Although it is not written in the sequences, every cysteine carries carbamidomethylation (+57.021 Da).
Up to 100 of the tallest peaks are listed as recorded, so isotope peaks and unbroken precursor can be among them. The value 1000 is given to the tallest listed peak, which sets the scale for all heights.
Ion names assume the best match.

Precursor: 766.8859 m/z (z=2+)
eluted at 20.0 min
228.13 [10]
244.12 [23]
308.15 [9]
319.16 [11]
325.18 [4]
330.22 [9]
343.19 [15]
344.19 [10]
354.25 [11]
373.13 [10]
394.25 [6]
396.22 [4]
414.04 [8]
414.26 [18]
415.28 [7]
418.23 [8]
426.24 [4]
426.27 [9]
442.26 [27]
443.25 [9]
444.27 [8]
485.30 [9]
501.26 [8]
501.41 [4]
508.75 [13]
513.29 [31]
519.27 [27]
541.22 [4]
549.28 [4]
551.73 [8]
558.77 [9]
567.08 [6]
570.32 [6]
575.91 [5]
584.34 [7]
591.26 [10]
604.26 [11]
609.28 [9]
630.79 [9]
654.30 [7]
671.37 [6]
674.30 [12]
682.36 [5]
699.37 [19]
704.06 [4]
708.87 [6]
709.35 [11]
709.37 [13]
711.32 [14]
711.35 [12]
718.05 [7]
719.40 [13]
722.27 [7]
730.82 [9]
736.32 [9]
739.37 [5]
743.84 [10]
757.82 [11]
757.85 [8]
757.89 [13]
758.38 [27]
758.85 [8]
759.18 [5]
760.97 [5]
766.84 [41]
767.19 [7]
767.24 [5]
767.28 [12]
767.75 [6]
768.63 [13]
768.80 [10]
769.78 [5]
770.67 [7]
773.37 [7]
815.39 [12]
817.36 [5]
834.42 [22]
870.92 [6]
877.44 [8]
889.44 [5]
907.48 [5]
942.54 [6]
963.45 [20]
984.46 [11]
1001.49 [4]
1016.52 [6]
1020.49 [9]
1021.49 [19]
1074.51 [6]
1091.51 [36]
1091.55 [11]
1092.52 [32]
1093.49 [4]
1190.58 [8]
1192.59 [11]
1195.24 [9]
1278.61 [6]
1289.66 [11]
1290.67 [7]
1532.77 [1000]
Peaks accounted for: 319.16 (y3 +DGK); 418.23 (y4 +V); 519.27 (y5 +T); 719.40 (y7 +SI); 834.42 (y8 +D); 963.45 (y9 +E); 1091.51 (y11 +AG); 1190.58 (y12 +V); 1289.66 (y13 +V); 709.37 (y14^2 +K); 244.12 (b2 +DK); 343.19 (b3 +V); 442.26 (b4 +V); 513.29 (b5 +A); 570.32 (b6 +G); 699.37 (b7 +E); 501.26 (y5-18); 325.18 (b3-18); 549.28 (b11-18^2); 485.30 (a5); 671.37 (a7); 757.89 (parent-18^2); 758.38 (parent-17^2); 1532.77 (parent); 1092.52 (y11 13C); 1290.67 (y13 13C)
Top hit: DKVVAGEDSITVDGK
Conf.: 0.99
PTMs: none | Chemical formula: C64H109N17O26 | Calculated monoisotopic mass: 1531.7730 Da | Matched intensity: 69% | Bonds covered: 11 of 14 | Termini: one end was not made by the enzyme

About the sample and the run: The sample was digested using trypsin.